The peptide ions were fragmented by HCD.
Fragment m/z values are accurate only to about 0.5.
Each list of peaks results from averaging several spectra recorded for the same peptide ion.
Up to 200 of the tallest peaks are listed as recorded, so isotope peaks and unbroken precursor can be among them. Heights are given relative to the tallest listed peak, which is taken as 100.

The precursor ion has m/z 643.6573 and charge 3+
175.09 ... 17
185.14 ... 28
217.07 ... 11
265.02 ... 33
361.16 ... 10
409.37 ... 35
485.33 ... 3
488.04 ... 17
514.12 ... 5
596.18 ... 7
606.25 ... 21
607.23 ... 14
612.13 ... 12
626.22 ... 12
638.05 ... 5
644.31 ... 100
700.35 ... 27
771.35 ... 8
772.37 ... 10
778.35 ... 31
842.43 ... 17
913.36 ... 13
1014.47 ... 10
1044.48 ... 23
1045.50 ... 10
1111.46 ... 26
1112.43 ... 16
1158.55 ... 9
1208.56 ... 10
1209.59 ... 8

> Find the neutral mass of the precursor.
1927.950 Da [(m/z − 1.00728) × 3].

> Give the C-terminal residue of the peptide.
The residue is arginine (R).

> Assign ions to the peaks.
[(175.09, "y1"), (185.14, "b3²⁺"), (361.16, "y3"), (606.25, "b6-H2O"), (638.05, "parent-H2O³⁺"), (771.35, "y7"), (772.37, "y16-NH3²⁺ or y16-H2O²⁺"), (842.43, "y8"), (913.36, "y9"), (1014.47, "y10"), (1111.46, "y11"), (1112.43, "y11+i"), (1158.55, "b12"), (1208.56, "y12"), (1209.59, "y12+i")]

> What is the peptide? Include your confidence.
DRPAPSPPPTAAVSSHADR, probability 99%

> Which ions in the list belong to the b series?
b3 and b12.